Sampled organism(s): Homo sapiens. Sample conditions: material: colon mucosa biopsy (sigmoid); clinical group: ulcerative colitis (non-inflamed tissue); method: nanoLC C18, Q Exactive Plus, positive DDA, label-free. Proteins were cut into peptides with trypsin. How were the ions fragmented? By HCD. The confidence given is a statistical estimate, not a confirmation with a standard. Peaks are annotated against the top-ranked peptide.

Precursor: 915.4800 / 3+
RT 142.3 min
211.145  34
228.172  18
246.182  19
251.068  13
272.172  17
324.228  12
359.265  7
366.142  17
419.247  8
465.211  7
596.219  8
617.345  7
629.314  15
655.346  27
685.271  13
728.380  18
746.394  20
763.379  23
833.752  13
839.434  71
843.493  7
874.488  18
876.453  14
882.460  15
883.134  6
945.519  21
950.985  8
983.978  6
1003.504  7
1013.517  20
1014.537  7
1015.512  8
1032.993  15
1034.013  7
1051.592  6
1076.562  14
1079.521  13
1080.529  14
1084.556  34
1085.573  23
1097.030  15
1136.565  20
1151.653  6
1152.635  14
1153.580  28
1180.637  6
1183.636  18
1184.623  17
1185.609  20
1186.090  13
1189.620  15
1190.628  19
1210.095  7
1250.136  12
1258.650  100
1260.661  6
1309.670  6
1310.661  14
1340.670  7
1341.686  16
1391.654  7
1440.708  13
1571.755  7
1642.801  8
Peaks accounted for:
| m/z | ion |
|---|---|
| 211.145 | b2-NH3 |
| 228.172 | b2 |
| 246.182 | y2 |
| 324.228 | internal-PLL |
| 359.265 | y3 |
| 617.345 | y5 |
| 728.380 | y6-H2O |
| 746.394 | y6 |
| 839.434 | y21+++ |
| 874.488 | y7 |
| 945.519 | y8 |
| 1032.993 | y17++ |
| 1076.562 | y9 |
| 1097.030 | y18++ |
| 1153.580 | y19++ |
| 1210.095 | y20++ |
| 1250.136 | y21-NH3++ |
| 1258.650 | y21++ |
Likeliest peptide: VKPLLQVSRQEEEMMAKEEELVK via the M+1 peak
Posterior probability: 90%
Modifications: none
Chemical formula: C118H203N31O39S2
Theoretical neutral mass: 2742.4296 Da
Intensity explained: 43%
Bonds covered: 12 of 22
Protein: Myosin-9 (MYH9, P35579)
Position in protein: 834-856
Order taken from the database: V1-K2, V7-M14, V22-K23